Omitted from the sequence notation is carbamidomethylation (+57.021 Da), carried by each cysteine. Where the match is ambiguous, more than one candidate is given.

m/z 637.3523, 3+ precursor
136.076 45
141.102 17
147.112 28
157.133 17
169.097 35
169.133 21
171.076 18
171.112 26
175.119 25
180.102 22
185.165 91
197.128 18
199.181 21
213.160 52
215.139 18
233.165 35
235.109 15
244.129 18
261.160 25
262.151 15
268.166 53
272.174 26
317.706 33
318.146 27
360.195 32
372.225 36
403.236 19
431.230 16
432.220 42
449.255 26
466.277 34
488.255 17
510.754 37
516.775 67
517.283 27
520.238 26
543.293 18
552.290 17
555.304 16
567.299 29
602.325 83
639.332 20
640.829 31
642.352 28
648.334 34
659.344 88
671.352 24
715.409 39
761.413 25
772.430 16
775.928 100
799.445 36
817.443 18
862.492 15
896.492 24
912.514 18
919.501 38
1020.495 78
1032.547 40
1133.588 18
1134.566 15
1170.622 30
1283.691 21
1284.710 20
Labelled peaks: 147.112 = y1, 372.225 = y4, 543.293 = y6, 671.352 = y7, 799.445 = y8, 912.514 = y9, 1170.622 = y11, 1283.691 = y12, 642.352 = y12++, 775.928 = y15++, 213.160 = b2, 360.195 = b3, 761.413 = b14-NH3++, 185.165 = a2, 268.166 = int PAV, 639.332 = int PAVLEE
Peptide matches:
#1 VIM[Oxidation]PAVLEEIKQGNPGAK (prob. 0.99)
Mods: oxidation on M3
Chemical formula: C84H144N22O26S
Intensity explained: 30%
Bond coverage: 10 of 17
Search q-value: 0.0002
Protein: Uncharacterized protein (ANACAC_01344, B0MCQ2)
Species: Anaerostipes caccae
Observed mass: 1909.035 Da
Residues the ladder does not order: V1-I2, P4-V6, G13-N14, P15-A17

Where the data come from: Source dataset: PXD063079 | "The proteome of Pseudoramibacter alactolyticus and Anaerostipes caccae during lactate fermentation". Species listed for the study: Anaerostipes caccae and Pseudoramibacter alactolyticus. Sample conditions: material: cells; time: mid-exponential phase. The proteins were cleaved with trypsin. Run on Q Exactive, fragmented with HCD.